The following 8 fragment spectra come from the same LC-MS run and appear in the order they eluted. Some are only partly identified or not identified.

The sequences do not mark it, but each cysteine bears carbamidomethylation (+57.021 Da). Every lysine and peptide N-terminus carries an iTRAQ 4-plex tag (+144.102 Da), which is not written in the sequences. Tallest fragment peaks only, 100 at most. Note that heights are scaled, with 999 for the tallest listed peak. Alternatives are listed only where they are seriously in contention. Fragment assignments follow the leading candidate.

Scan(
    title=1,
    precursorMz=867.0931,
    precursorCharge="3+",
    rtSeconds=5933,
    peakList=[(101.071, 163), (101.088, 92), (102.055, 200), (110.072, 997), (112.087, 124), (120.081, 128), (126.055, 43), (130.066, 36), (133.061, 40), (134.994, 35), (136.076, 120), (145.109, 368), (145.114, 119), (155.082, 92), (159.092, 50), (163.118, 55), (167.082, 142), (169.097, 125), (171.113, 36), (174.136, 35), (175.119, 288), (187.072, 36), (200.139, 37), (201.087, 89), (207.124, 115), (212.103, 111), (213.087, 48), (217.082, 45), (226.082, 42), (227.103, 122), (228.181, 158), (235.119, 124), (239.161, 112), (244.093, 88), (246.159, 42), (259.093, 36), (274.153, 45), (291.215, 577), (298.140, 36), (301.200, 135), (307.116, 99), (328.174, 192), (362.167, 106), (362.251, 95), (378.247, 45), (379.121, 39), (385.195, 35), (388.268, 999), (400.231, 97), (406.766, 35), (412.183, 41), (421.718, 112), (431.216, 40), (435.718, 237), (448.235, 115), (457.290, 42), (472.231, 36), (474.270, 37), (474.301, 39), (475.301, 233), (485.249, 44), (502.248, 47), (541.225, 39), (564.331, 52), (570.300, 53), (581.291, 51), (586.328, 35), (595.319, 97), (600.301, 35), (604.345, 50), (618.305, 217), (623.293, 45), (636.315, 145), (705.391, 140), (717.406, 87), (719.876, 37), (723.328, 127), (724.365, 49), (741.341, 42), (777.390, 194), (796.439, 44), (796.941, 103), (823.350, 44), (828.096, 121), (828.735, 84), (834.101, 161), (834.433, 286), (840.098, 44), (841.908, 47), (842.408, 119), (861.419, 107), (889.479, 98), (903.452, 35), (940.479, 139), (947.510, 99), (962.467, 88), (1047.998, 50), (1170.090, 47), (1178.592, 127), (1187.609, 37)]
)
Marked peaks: y1+ = 291.22, y2+ = 388.27, y3+ = 475.30, y4+ = 604.35, y5+ = 705.39, y7+ = 947.51, y7++ = 474.27, y10++ = 717.41, y12++ = 796.44, y13++ = 889.48, y3-H2O+ = 457.29, y4-H2O+ = 586.33, b3-H3PO4+ = 328.17, b4-H3PO4+ = 385.20, b5-H3PO4+ = 472.23, b7-H3PO4+ = 723.33, b7-H3PO4++ = 362.17, b12-H3PO4++ = 719.88, b13-H3PO4++ = 777.39, b14-H3PO4++ = 841.91, a1+ = 174.14, p-H3PO4+++ = 834.10, internal LTES = 431.22, E immonium = 102.06, H immonium = 110.07, W immonium = 159.09, tag ion = 145.11, y12++ iso1 = 796.94, p-H3PO4+++ iso1 = 834.43, b14-H3PO4++ iso1 = 842.41
What it could be:
- GGS(+79.97)GSHNWGTVKDELTESPK selected as M+1 | 0.85
- GGSGS(+79.97)HNWGTVKDELTESPK selected as M+1 | 0.15
These differ only in where the modification sits.
PTMs: phosphorylation on S3; Chemical formula: C100[13C]9H173N29[15N]3O39P; Intensity explained: 49%; Bond coverage: 9 of 19; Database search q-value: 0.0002; Residues whose order the peaks leave open: G1-N7, G9-T10, V11-D13, E14-L15

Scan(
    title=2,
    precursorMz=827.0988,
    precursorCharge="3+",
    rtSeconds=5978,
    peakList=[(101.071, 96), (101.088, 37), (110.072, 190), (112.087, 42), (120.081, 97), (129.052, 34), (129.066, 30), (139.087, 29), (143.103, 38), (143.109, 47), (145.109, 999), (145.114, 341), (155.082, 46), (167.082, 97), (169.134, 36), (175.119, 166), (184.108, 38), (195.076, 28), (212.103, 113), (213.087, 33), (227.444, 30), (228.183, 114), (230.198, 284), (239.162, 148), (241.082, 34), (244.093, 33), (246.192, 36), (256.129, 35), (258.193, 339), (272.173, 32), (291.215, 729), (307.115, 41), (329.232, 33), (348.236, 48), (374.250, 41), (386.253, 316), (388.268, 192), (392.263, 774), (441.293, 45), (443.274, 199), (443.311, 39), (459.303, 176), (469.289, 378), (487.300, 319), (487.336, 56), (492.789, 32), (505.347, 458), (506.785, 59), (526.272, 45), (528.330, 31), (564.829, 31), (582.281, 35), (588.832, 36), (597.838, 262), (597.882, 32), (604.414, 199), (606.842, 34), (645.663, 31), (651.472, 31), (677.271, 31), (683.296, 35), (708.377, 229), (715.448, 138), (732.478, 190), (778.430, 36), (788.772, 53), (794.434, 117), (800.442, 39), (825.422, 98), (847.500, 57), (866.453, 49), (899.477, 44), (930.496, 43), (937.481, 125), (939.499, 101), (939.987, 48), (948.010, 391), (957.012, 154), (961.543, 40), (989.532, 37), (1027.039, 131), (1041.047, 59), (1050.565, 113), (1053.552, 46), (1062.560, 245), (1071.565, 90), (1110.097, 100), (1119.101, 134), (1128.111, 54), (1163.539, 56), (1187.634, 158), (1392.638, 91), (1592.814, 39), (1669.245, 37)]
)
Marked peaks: y1+ = 291.22, y2+ = 392.26, y3+ = 505.35, y4+ = 604.41, y5+ = 732.48, y6+ = 847.50, y7+ = 961.54, y9+ = 1187.63, b1+ = 258.19, b2+ = 329.23, b3+ = 386.25, b4+ = 487.30, y2-H2O+ = 374.25, y3-H2O+ = 487.34, y5-NH3+ = 715.45, y16-H3PO4++ = 899.48, y17-H3PO4++ = 948.01, y19-H3PO4++ = 1027.04, y20-H3PO4++ = 1062.56, b4-H2O+ = 469.29, b12-H3PO4++ = 597.84, b16-H3PO4++ = 825.42, a1+ = 230.20, a4+ = 459.30, p-H3PO4+++ = 794.43, internal AG = 129.07, internal PG = 155.08, internal EN = 244.09, internal GTP = 256.13, internal PENN(+0.98)QV = 683.30, Q immonium = 101.07, R-NH3 immonium = 112.09, tag ion = 145.11
What it could be:
- IAGTPGT(+79.97)GGRLSPENN(+0.98)QVLTK | 0.90
PTMs: phosphorylation on T7 and deamidation on N16; Chemical formula: C97[13C]6H176N29[15N]2O37P; Intensity explained: 62%; Bond coverage: 12 of 20; Residues whose order the peaks leave open: P5-S12, P13-E14

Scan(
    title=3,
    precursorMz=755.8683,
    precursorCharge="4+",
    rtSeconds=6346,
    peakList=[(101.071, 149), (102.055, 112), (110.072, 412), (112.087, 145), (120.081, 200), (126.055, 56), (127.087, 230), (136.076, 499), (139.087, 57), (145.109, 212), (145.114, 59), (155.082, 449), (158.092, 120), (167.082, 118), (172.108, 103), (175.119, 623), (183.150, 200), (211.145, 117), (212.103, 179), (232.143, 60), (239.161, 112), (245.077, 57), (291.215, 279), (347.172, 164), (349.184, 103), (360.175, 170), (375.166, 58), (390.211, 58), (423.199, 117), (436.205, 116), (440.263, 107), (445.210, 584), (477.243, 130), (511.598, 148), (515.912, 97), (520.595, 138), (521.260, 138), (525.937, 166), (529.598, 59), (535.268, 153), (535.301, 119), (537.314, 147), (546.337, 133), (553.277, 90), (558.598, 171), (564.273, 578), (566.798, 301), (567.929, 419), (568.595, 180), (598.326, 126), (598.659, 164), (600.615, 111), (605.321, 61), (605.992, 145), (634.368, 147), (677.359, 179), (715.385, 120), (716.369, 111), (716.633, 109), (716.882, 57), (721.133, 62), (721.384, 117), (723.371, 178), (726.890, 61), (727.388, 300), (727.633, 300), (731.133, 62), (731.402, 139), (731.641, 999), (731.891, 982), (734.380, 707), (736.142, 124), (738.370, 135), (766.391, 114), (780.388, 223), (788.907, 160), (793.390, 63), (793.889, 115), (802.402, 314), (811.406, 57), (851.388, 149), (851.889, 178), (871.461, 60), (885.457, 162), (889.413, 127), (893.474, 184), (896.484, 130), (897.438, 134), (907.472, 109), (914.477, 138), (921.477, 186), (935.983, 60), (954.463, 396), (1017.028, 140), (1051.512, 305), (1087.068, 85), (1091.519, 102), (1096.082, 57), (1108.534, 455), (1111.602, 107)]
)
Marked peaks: y1+ = 175.12, y3+ = 349.18, y4+ = 477.24, y5+ = 564.27, y6+ = 677.36, y7+ = 734.38, y8+ = 897.44, y9+ = 954.46, y10+ = 1051.51, y11+ = 1108.53, y19++ = 1017.03, b5++ = 360.18, b13++ = 851.39, b13+++ = 567.93, y1-NH3+ = 158.09, y7-H2O+ = 716.37, y11-NH3+ = 1091.52, b7-H3PO4+ = 889.41, b7-H3PO4++ = 445.21, b12-H3PO4++ = 738.37, b13-H3PO4++ = 802.40, b15-H3PO4++ = 907.47, b16-H3PO4++ = 935.98, internal GPG = 212.10, internal GPGY = 375.17, internal PVRS = 440.26, internal PVRSFQ = 715.39, Q immonium = 101.07, E immonium = 102.06, R-NH3 immonium = 112.09, F immonium = 120.08, Y immonium = 136.08, tag ion = 145.11, b13++ iso1 = 851.89
What it could be:
- ESSRDTS(+79.97)PVRSFQPLGPGYGISQSSR selected as M+1 | 0.55
- ESSRDT(+79.97)SPVRSFQPLGPGYGISQSSR selected as M+1 | 0.25
- ES(+79.97)SRDTSPVRSFQPLGPGYGISQSSR selected as M+1 | 0.10
- ESS(+79.97)RDTSPVRSFQPLGPGYGISQSSR selected as M+1 | 0.10
These differ only in where the modification sits.

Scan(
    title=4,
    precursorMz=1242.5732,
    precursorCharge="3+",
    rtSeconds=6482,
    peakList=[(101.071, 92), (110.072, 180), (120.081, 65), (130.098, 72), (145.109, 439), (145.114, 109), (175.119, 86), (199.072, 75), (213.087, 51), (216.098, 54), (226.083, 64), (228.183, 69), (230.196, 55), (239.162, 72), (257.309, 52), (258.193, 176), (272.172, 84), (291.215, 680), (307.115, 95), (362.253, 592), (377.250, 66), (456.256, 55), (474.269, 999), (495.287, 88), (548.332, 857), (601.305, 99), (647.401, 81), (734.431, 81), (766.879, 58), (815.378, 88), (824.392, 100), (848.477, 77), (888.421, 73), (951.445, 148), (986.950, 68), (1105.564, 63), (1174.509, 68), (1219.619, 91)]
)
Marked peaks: y1+ = 291.22, y2+ = 362.25, y3+ = 548.33, y4+ = 647.40, y5+ = 734.43, y6+ = 848.48, y9+ = 1219.62, b1+ = 258.19, y9-H2O++ = 601.31, b3-H3PO4+ = 456.26, b11-H3PO4++ = 766.88, b12-H3PO4++ = 824.39, b13-H3PO4++ = 888.42, a1+ = 230.20, internal SQ = 216.10, Q immonium = 101.07, tag ion = 145.11
What it could be:
- LT(+79.97)N(+0.98)GWKSTEEDDQGSATSQTNEQNSVWAK selected as M+1 | 0.90
PTMs: phosphorylation on T2 and deamidation on N3; Chemical formula: C145[13C]9H239N41[15N]3O61P; Intensity explained: 58%; Bond coverage: 8 of 28; Residues whose order the peaks leave open: T2-T20, N21-Q23

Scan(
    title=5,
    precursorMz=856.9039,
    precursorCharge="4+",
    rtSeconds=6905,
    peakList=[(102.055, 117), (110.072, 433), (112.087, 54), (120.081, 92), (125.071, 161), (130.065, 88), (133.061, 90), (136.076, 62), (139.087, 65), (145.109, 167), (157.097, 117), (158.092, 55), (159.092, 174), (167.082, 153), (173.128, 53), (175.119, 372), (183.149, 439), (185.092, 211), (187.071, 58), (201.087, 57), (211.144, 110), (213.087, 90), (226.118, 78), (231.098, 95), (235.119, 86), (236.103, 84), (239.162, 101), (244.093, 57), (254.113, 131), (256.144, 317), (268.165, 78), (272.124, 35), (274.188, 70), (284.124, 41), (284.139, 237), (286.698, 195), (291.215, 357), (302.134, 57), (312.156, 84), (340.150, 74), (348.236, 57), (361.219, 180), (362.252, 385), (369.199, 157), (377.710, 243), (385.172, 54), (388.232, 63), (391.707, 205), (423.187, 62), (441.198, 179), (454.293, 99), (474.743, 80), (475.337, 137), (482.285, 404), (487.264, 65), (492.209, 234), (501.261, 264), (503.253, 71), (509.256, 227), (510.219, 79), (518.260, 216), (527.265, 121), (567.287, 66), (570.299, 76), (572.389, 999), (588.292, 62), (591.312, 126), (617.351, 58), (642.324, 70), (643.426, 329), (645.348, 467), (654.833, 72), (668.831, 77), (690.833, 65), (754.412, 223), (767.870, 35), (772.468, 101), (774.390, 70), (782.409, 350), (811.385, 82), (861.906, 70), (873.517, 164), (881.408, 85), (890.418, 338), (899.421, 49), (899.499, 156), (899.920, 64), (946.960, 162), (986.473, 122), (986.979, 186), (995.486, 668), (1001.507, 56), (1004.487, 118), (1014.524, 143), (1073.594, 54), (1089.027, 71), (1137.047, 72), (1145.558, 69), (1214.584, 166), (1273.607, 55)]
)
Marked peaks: y1+ = 175.12, y2+ = 274.19, y3+ = 361.22, y5+ = 591.31, y24+++ = 881.41, b2+ = 369.20, b3+ = 482.29, b4+ = 645.35, b5+ = 782.41, b5++ = 391.71, b8++ = 527.27, b10++ = 668.83, y1-NH3+ = 158.09, y9-H3PO4+ = 1001.51, y9-H3PO4++ = 501.26, y14-H3PO4++ = 767.87, y15-H3PO4++ = 811.39, y16-H3PO4++ = 861.91, y17-H3PO4++ = 890.42, y18-H3PO4++ = 946.96, y19-H3PO4++ = 995.49, y21-H3PO4++ = 1137.05, b7-H2O++ = 474.74, b8-H2O++ = 518.26, a3+ = 454.29, a4+ = 617.35, a5+ = 754.41, internal PSS-H2O = 254.11, internal PIG = 268.17, internal PSS = 272.12, E immonium = 102.06, H immonium = 110.07, R-NH3 immonium = 112.09, Y immonium = 136.08, W immonium = 159.09, tag ion = 145.11
What it could be:
- SHLYHPSSPWPIGTSMSLSDRANS(+79.97)TESVR selected as M+1 | 0.95
PTMs: phosphorylation on S24; Chemical formula: C141[13C]3H224N42[15N]O50PS; Intensity explained: 42%; Bond coverage: 10 of 28; Residues whose order the peaks leave open: S1-H2, P6-S8, P9-W10, P11-S24, T25-E26

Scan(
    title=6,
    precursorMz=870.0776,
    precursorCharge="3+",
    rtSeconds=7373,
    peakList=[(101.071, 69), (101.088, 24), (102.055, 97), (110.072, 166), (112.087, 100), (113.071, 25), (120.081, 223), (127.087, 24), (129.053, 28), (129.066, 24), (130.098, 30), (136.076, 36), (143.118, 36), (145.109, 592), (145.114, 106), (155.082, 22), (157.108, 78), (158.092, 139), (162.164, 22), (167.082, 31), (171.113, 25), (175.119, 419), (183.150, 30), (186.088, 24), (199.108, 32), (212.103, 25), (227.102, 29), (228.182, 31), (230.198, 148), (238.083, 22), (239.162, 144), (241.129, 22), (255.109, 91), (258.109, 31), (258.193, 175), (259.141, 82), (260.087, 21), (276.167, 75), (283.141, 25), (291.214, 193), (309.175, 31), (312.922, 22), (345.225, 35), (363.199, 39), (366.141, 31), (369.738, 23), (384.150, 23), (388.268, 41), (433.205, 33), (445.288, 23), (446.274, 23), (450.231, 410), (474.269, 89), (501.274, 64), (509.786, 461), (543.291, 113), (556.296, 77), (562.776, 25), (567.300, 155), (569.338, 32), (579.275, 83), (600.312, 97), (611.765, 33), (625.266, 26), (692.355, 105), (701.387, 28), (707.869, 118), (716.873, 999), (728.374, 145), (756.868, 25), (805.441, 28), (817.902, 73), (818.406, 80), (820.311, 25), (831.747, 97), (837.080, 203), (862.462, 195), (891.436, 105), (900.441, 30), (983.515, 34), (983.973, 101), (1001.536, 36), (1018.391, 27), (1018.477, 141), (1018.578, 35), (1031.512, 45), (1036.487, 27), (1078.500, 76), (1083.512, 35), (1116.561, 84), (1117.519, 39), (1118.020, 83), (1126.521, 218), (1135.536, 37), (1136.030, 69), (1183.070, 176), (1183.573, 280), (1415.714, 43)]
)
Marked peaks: y1+ = 175.12, y2+ = 276.17, y3+ = 363.20, y4+ = 450.23, y5+ = 579.28, y6+ = 692.36, y7+ = 805.44, y8+ = 862.46, y9++ = 509.79, y10++ = 567.30, y13++ = 716.87, y15++ = 817.90, y16++ = 891.44, y18++ = 983.97, b1+ = 258.19, b2+ = 345.23, b3+ = 474.27, y1-H2O+ = 157.11, y1-NH3+ = 158.09, y2-NH3+ = 259.14, y4-NH3+ = 433.21, y9-NH3+ = 1001.54, y9-NH3++ = 501.27, y10-NH3+ = 1116.56, y13-NH3+ = 1415.71, y13-H2O++ = 707.87, y21-H3PO4++ = 1126.52, b4-H3PO4+ = 543.29, b5-H3PO4+ = 600.31, b6-H3PO4+ = 728.37, a1+ = 230.20, a3+ = 446.27, p-H3PO4+++ = 837.08, internal GL-CO = 143.12, internal GL = 171.11, internal GQ = 186.09, internal SDG = 260.09, Q immonium = 101.07, E immonium = 102.06, R-NH3 immonium = 112.09, F immonium = 120.08, tag ion = 145.11, y15++ iso1 = 818.41
What it could be:
- ISES(+79.97)GQFSDGLEDRGLLESSTR selected as M+1 | 0.99
PTMs: phosphorylation on S4; Chemical formula: C102[13C]3H172N30[15N]O44P; Intensity explained: 69%; Bond coverage: 17 of 21; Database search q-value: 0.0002; Residues whose order the peaks leave open: G5-Q6, S8-D9, G10-E12

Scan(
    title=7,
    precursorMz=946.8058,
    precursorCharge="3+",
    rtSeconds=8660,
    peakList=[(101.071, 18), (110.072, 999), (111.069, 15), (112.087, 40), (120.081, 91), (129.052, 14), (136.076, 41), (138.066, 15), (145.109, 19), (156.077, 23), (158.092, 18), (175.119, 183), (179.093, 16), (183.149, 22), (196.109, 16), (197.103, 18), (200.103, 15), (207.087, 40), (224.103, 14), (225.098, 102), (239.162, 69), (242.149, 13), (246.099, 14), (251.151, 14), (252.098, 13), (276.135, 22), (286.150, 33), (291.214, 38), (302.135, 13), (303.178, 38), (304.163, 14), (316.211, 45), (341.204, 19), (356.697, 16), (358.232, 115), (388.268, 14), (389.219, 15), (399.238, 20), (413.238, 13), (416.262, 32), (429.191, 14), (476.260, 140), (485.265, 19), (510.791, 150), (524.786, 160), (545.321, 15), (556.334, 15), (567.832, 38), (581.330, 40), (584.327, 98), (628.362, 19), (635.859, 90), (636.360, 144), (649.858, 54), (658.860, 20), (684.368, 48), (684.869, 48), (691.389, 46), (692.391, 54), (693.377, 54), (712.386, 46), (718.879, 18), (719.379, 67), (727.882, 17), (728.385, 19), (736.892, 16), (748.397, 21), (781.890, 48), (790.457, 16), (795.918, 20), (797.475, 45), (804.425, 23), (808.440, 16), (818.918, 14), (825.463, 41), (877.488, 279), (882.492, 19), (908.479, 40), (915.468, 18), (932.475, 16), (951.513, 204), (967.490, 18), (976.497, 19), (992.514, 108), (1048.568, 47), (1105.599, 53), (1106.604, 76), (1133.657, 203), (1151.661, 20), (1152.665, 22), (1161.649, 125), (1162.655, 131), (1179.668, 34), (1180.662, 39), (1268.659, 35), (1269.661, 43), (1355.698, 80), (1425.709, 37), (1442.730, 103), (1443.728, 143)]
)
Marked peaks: y1+ = 175.12, y2+ = 303.18, y3+ = 416.26, y5+ = 691.39, y6+ = 790.46, y7+ = 877.49, y8+ = 992.51, y9+ = 1105.60, y10+ = 1268.66, y11+ = 1355.70, b2+ = 358.23, b4+ = 584.33, b5+ = 712.39, b5++ = 356.70, b6+ = 825.46, b6++ = 413.24, b7+ = 882.49, b8++ = 485.27, b10+ = 1179.67, b11++ = 658.86, y1-NH3+ = 158.09, y2-NH3+ = 286.15, y3-NH3+ = 399.24, b2-NH3+ = 341.20, b6-NH3+ = 808.44, b8-H2O+ = 951.51, b8-H2O++ = 476.26, b9-H2O+ = 1048.57, b9-H2O++ = 524.79, b10-H2O+ = 1161.65, b10-H2O++ = 581.33, b11-H2O++ = 649.86, b12-H3PO4++ = 693.38, b13-H3PO4++ = 736.89, b16-H3PO4++ = 932.48, a4+ = 556.33, a6+ = 797.48, a10+ = 1151.66, internal QL = 242.15, internal LH = 251.15, internal FQ = 276.14, internal N(+0.98)SV = 302.14, internal FQL = 389.22, Q immonium = 101.07, H immonium = 110.07, R-NH3 immonium = 112.09, F immonium = 120.08, Y immonium = 136.08, tag ion = 145.11, a10+ iso1 = 1152.67, b10-H2O+ iso1 = 1162.66, b10+ iso1 = 1180.66, y10+ iso1 = 1269.66
What it could be:
- GRPEQLGSPLHS(+79.97)SYLN(+0.98)SVFQLQR | 0.90
PTMs: phosphorylation on S12 and deamidation on N16; Chemical formula: C119[13C]3H193N35[15N]O40P; Intensity explained: 65%; Bond coverage: 18 of 22; Residues whose order the peaks leave open: G1-R2, P3-E4, P9-L10, F19-Q20

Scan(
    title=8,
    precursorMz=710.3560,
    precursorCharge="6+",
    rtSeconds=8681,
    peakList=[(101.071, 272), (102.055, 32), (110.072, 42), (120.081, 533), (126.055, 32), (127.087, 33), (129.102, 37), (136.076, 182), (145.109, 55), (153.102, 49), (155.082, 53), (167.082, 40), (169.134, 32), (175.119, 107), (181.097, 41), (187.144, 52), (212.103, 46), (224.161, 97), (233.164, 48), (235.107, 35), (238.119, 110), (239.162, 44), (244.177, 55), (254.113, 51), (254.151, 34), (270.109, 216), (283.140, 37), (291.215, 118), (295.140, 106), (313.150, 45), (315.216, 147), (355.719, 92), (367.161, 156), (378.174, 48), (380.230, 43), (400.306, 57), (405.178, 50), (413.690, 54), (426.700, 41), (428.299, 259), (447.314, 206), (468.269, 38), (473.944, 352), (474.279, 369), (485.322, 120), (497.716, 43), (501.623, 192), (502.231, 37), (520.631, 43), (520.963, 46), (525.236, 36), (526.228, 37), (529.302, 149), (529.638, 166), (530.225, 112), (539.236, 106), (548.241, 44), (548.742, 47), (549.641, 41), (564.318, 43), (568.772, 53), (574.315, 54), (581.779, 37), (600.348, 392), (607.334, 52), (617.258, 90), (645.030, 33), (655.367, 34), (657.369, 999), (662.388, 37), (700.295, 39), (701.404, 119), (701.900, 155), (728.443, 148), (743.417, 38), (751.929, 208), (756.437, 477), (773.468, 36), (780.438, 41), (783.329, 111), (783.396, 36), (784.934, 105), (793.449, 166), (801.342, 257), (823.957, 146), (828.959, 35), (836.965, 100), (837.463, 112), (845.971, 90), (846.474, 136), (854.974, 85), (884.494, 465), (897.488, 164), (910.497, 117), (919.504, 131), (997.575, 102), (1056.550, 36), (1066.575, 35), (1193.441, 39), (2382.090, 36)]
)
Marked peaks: y1+ = 291.22, y2+ = 447.31, y2++ = 224.16, b1+ = 244.18, b2+ = 315.22, b3+ = 428.30, b4+ = 485.32, b5+ = 600.35, b6+ = 657.37, b7+ = 756.44, b8+ = 884.49, b9+ = 997.58, y11-H3PO4++ = 701.40, y12-H3PO4++ = 751.93, y14-H3PO4++ = 845.97, y15-H3PO4++ = 919.50, a3+ = 400.31, a7+ = 728.44, internal PG-CO = 127.09, internal PG = 155.08, internal PGG = 212.10, internal FS = 235.11, internal PGD = 270.11, internal PGGT = 313.15, internal PPGD = 367.16, internal PPGDY = 530.23, internal PPGDYS = 617.26, Q immonium = 101.07, F immonium = 120.08, Y immonium = 136.08, tag ion = 145.11, y11-H3PO4++ iso1 = 701.90, y14-H3PO4++ iso1 = 846.47
What it could be:
- VALGDGVQLPPGDYSTT(+79.97)PGGTLFSTTPGGT(+79.97)RIIYDRK selected as M+1 | 0.25
- VALGDGVQLPPGDYS(+79.97)TTPGGTLFSTTPGGT(+79.97)RIIYDRK selected as M+1 | 0.15
- VALGDGVQLPPGDY(+79.97)STTPGGTLFSTTPGGT(+79.97)RIIYDRK selected as M+1 | 0.15
- VALGDGVQLPPGDYST(+79.97)TPGGTLFSTTPGGT(+79.97)RIIYDRK selected as M+1 | 0.10
These differ only in where the modification sits.

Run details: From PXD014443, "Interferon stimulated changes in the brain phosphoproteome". The sample was sourced from Mus musculus. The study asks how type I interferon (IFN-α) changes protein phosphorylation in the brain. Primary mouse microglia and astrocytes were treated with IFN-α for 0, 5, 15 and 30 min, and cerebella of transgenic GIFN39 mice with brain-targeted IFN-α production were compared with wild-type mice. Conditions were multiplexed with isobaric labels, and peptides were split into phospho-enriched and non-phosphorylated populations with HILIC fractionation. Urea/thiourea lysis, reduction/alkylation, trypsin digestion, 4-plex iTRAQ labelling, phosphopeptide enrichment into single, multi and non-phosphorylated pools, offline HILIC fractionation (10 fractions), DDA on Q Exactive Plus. Recorded for this sample: material: primary astrocytes; extract: singly phosphorylated peptides; fraction: 2. The protein sample was treated with trypsin for digestion.